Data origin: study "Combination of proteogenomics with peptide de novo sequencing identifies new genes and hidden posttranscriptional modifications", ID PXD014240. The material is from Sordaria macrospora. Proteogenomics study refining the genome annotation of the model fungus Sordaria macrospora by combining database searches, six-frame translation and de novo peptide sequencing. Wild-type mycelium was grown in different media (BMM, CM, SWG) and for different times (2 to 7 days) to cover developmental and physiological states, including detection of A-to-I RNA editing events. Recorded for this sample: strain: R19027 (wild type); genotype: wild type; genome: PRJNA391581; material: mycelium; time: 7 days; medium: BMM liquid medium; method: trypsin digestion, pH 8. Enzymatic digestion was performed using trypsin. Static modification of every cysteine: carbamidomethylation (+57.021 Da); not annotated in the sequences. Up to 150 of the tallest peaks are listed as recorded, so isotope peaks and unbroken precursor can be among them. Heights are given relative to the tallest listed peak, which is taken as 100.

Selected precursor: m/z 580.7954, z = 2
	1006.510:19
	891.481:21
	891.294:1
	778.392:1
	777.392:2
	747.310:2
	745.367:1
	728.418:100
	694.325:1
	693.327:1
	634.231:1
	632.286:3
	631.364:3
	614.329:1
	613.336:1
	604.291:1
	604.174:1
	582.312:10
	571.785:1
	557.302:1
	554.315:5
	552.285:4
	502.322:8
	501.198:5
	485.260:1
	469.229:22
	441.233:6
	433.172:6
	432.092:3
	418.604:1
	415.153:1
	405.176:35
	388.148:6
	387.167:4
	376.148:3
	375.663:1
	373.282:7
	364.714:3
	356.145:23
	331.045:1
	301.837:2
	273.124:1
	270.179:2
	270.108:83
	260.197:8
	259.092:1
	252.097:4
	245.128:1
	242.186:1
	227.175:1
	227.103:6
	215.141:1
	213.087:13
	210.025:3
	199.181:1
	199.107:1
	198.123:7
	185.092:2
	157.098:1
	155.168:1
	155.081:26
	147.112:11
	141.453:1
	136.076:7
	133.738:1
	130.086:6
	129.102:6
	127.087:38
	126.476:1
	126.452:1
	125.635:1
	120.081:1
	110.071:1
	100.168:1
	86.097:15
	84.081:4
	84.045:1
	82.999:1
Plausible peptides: {"GPDYPEEILK": "very strong"}
Modified residues: none | Formula: C53H81N11O18 | Monoisotopic mass: 1159.5761 Da | Mass error: +0.1 ppm | Share of listed intensity explained: 87% | Backbone bonds with an ion: 9 of 9 | From protein: BTB domain transcription factor (SMACR_00291, A0A8S9A470) | Position in protein: 279-288 | Precursor neutral mass: 1159.576 Da | Stretches of unproven order: none
Peak labels: 84.05 [imm. E-H2O] | 84.08 [imm. K-NH3] | 86.10 [imm. L/I] | 127.09 [a2] | 129.10 [y1-H2O] | 130.09 [y1-NH3] | 136.08 [imm. Y] | 147.11 [y1] | 155.08 [b2] | 185.09 [PD-CO internal] | 199.11 [PE-CO internal] | 199.18 [IL-CO internal] | 213.09 [PD internal] | 227.10 [PE internal] | 227.18 [IL internal] | 242.19 [y2-H2O] | 252.10 [b3-H2O] | 259.09 [EE internal] | 260.20 [y2] | 270.11 [b3] | 356.15 [PEE internal] | 364.71 [y6 2+] | 373.28 [y3] | 376.15 [PDY internal] | 405.18 [a4] | 433.17 [b4] | 469.23 [PEEI internal] | 485.26 [EEIL internal] | 502.32 [y4] | 552.29 [y9 2+] | 571.79 [parent-H2O 2+] | 582.31 [PEEIL internal] | 631.36 [y5] | 728.42 [y6] | 891.48 [y7] | 1006.51 [y8]